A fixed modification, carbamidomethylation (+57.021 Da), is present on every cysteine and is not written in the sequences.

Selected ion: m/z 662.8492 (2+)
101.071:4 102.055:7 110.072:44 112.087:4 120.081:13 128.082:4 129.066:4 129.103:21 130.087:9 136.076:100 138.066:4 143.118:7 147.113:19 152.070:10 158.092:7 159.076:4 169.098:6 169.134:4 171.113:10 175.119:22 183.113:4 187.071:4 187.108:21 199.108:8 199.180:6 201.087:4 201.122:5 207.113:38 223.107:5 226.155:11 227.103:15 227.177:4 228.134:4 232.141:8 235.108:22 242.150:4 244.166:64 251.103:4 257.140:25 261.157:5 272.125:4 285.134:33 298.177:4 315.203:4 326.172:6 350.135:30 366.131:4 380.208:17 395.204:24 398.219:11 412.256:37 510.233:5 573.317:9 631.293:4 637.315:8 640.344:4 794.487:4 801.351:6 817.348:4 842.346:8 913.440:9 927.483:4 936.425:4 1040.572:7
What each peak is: 147.113 (y1 +K); 244.166 (y2 +P); 315.203 (y3 +A); 412.256 (y4 +P); 927.483 (y9); 1040.572 (y10 +L); 285.134 (b2 +HF); 398.219 (b3 +L); 640.344 (b5 +LE); 913.440 (b8 +SAD); 129.103 (y1-H2O); 130.087 (y1-NH3); 226.155 (y2-H2O); 298.177 (y3-NH3); 380.208 (b3-H2O); 257.140 (a2); 102.055 (imm E); 110.072 (imm H); 120.081 (imm F)
Best match: HFLLESADPAPK
How sure: 0.99
PTMs: none
Elemental formula: C61H93N15O18
Theoretical neutral mass: 1323.6823 Da
Explained intensity: 42%
Bonds covered: 7 of 11
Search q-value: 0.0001
Taxon: Caenorhabditis elegans
Order not fixed by the main ion series: H1-F2, L4-E5, S6-D8

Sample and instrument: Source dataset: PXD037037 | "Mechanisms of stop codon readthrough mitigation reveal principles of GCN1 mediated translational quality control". Species listed for the study: Caenorhabditis elegans and Homo sapiens. enzyme=trypsin. Precursors were fragmented using HCD; instrument: Q Exactive HF.